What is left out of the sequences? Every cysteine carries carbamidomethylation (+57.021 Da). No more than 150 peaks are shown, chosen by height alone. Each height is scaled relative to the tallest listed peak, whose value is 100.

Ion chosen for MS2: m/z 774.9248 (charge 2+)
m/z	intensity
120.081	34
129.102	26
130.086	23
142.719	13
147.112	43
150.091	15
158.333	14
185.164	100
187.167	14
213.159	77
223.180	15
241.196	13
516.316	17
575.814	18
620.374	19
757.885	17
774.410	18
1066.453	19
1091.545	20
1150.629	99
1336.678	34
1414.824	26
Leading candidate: IVADPASFQFLNVK
Conf.: probable, 90%
Mods: none; Formula: C73H113N17O20; Precursor mass error: +0.2 ppm; Backbone bonds with an ion: 4 of 13; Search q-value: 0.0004; Organism: Flavobacterium johnsoniae; Observed mass: 1547.835 Da
Identified fragments:
147.112	y1
620.374	y5
1150.629	y10
575.814	y10²⁺
1336.678	y12
213.159	b2
129.102	y1-H2O
130.086	y1-NH3
185.164	a2
120.081	F immonium

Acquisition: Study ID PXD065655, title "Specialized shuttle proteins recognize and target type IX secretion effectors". This sample is of Flavobacterium johnsoniae origin. Cells cross-linked with DSSO, lysed in DDM, anti-GFP agarose pull-down, short SDS-PAGE stacking, in-gel trypsin digest; nanoLC C18 50 cm, Q Exactive Plus, data-dependent top-10 HCD, label-free quantification. Experimental condition: strain: CJ1827 (streptomycin-resistant derivative of ATCC 17061); material: cell lysate; medium: Casitone Yeast Extract (CYE); extract: anti-GFP co-immunoprecipitation after DSSO cross-linking. Cleavage enzyme: trypsin. Which instrument? Q Exactive Plus. Peaks come from MaxQuant's processed lists, in which most multiply charged fragments are given as 1+.